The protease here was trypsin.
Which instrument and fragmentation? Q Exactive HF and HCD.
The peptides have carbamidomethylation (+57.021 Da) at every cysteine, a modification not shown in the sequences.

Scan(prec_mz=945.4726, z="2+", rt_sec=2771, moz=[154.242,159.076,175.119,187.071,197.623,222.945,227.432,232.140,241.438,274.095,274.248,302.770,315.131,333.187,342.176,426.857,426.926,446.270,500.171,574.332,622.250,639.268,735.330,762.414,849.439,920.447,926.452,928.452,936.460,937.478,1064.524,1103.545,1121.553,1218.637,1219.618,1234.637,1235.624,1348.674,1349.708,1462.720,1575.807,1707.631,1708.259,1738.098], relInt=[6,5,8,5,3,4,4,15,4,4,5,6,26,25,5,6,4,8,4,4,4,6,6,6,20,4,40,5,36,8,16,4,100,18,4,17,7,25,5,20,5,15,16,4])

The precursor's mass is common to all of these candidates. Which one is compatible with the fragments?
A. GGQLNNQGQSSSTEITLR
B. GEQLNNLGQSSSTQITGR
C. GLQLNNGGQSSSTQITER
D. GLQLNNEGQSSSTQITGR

Choice B (GEQLNNLGQSSSTQITGR).

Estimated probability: 99%
Explained peaks:
  175.12 y1
  232.14 y2
  333.19 y3
  446.27 y4
  574.33 y5
  762.41 y7
  849.44 y8
  936.46 y9
  1064.52 y10
  1121.55 y11
  1234.64 y12
  1348.67 y13
  1462.72 y14
  1575.81 y15
  187.07 b2
  315.13 b3
  1103.55 y11-H2O
  639.27 b6-NH3
  159.08 a2
  342.18 internal LNN